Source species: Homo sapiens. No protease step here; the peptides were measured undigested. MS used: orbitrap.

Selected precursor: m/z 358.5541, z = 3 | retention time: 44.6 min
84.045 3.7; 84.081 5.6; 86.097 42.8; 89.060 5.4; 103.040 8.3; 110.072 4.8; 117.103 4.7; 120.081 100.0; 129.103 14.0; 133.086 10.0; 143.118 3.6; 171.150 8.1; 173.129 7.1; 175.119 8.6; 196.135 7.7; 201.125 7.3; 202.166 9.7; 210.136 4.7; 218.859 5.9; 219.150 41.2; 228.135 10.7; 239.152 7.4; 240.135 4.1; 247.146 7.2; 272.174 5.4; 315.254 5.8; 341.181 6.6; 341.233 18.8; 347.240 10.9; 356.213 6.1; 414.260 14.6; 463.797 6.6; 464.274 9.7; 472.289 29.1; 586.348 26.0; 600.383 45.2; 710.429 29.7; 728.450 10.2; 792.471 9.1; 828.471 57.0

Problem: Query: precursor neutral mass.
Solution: In daltons, 1072.640, from (m/z − 1.00728) × 3.

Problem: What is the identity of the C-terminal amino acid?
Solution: Arginine (R).

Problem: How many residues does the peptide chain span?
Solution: The peptide is 9 residues long.

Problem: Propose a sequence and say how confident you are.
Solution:
1. FVVQKISPR 0.99

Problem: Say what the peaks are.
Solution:
84.045 → imm(Q-NH3)
84.081 → imm(K-NH3)
86.097 → imm(L/I)
120.081 → imm(F)
173.129 → IS-CO internal
175.119 → y1+
201.125 → IS internal
219.150 → a2+
228.135 → y4-NH3++
247.146 → b2+
272.174 → y2+
356.213 → y6-NH3++
414.260 → y7++
463.797 → y8++
472.289 → y4+
600.383 → y5+
710.429 → y6-H2O+
728.450 → y6+

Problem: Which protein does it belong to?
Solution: DnaJ homolog subfamily C member 13 (DNAJC13, O75165), residues 238 to 246.